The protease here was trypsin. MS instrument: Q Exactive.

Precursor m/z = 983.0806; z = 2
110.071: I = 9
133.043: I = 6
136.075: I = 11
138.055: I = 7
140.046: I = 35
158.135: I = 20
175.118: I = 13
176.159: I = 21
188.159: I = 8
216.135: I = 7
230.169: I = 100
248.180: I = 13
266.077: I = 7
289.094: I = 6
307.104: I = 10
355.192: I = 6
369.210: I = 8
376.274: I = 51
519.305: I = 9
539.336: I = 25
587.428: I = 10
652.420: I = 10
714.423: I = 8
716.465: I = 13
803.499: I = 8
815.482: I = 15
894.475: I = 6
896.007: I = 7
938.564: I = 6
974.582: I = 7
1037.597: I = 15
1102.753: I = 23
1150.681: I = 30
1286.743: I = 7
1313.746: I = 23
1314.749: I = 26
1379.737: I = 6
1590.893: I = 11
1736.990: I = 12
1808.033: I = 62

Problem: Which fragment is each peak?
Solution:
Y immonium: 136.08
whole tag: 230.17
y1: 376.27
b5^2+: 519.31
y2: 539.34
b1: 587.43
y3: 652.42
b2: 716.47
b3: 803.50
y4: 815.48
b5: 1037.60
b6: 1150.68
b7: 1313.75
b7 isotope: 1314.75

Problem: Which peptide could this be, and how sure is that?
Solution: (+229.16)-K(+229.16)ESYAIYIYK(+229.16)
Conf.: 99%
Not ruled out: none close